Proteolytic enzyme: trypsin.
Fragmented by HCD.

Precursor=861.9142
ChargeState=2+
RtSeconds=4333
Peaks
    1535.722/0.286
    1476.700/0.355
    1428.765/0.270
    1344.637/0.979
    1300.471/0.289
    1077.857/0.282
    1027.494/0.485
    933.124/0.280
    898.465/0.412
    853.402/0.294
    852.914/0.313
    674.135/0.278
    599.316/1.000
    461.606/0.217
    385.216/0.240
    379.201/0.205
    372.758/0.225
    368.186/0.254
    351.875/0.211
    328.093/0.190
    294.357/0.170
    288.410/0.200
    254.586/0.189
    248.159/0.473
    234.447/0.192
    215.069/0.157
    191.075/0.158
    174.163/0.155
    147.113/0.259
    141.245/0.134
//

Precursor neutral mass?
The neutral mass is 1721.814 Da, from (m/z − 1.00728) × 2.

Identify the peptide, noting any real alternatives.
1. IRDVDVAEETSEMTK (prob. 99%)

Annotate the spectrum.
147.11 = y1, 248.16 = y2, 368.19 = b3-NH3, 379.20 = y3, 385.22 = b3, 599.32 = b5, 852.91 = prec-H2O^2, 853.40 = prec-NH3^2, 898.47 = b8, 1027.49 = b9, 1344.64 = b12

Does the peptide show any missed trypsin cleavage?
1 missed, following R2.